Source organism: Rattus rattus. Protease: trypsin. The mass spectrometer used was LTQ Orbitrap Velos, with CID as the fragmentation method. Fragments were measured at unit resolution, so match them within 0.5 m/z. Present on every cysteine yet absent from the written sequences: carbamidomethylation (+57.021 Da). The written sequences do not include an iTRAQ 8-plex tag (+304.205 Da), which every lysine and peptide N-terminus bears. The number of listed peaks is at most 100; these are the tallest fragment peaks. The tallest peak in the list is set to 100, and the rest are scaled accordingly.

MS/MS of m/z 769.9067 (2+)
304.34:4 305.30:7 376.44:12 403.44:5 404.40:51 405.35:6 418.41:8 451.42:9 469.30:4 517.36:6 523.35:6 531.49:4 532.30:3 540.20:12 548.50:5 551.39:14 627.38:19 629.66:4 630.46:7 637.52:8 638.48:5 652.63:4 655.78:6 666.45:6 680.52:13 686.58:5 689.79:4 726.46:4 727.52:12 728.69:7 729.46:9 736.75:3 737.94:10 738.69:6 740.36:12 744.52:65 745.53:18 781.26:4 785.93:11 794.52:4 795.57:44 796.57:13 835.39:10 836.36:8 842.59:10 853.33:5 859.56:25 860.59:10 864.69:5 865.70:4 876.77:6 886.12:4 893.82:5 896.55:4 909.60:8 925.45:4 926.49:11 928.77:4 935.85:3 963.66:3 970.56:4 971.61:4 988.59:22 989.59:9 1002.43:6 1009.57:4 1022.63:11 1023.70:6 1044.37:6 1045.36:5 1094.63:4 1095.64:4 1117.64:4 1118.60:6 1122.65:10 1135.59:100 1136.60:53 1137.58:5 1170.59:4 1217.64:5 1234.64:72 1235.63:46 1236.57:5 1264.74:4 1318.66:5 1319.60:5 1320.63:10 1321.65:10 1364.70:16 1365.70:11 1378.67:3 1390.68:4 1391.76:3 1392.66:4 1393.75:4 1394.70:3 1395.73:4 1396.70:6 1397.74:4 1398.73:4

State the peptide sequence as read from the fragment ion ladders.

Precursor m/z 769.9067, charge 2+, neutral mass 1537.799 Da.

From a start of water plus a proton (19.018), the y ions read from the C-terminal end:
y ion 517.36: +498.34 = a stretch of undetermined residues
y ion 630.46: +113.10 = L/I
y ion 744.52: +114.06 = N
y ion 859.56: +115.04 = D
y ion 988.59: +129.03 = E
y ion 1135.59: +147.00 = F
Interval from the last y ion to the full peptide (MH+): 403.22 = V with the terminal +304.21

Reading from the N-terminal end, the b series starts at a proton (1.007):
b1 404.40: +403.39 = V with the terminal +304.21
b2 551.39: +146.99 = F
b3 680.52: +129.13 = E
b4 795.57: +115.05 = D
b5 909.60: +114.03 = N
b6 1022.63: +113.03 = L/I
b ion 1364.70: +342.07 = a mass that would fit R + W
Remainder from the last b ion to MH+ minus water: 156.10 = R

Reading, N- to C-terminus: VFEDNL[342.07]R (unresolved stretches are given as masses). Each L may be isoleucine.

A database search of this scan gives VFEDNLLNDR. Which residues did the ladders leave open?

LND weighs 342.154, for the gap of 342.07.
Its calculated mass is 1537.804 Da, and the precursor gives 1537.799.

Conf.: very strong
Ion assignments: a1 (376.44) | b1 (404.40) | b1 isotope (405.35) | y4 (517.36) | b2 (551.39) | y5 (630.46) | b3 (680.52) | y6-18 (726.46) | y6-17 (727.52) | y6-17 isotope (728.69) | y6 (744.52) | y6 isotope (745.53) | b4 (795.57) | b4 isotope (796.57) | y7-17 (842.59) | y7 (859.56) | y7 isotope (860.59) | b5 (909.60) | y8-18 (970.56) | y8-17 (971.61) | y8 (988.59) | y8 isotope (989.59) | b6 (1022.63) | b6 isotope (1023.70) | y9 (1135.59) | y9 isotope (1136.60) | b9 (1364.70) | b9 isotope (1365.70)